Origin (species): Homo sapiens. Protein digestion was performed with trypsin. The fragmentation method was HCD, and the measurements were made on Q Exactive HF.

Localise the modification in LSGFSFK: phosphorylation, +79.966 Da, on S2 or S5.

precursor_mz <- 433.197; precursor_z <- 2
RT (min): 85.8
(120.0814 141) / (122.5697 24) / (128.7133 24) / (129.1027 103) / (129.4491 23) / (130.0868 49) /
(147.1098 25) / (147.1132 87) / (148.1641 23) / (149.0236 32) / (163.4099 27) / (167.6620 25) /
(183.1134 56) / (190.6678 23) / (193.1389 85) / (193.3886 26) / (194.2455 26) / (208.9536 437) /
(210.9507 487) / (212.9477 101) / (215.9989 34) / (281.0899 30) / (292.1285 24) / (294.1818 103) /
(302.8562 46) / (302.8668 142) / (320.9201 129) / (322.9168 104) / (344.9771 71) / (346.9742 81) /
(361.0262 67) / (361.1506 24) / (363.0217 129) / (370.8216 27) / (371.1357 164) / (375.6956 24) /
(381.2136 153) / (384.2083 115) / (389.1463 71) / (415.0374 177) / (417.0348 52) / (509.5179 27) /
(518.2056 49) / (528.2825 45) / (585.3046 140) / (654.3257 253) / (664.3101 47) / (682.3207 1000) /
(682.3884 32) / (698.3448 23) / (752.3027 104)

For y3 at 381.2136, y4 at 528.2825 and y5 at 585.3046, S2 gives a match and placement on S5 gives none. Site = S2; peptide = LS(+79.97)GFSFK.

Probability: 99%
Fragment ions:
immonium F 120.0814
y1-H2O 129.1027
y1-NH3 130.0868
y1 147.1132
b2-H3PO4 183.1134
b2 281.0899
internal GFS 292.1285
y2 294.1818
y3 381.2136
precursor-H3PO4²⁺ 384.2083
y4 528.2825
y5 585.3046
y6-H3PO4 654.3257
y6 752.3027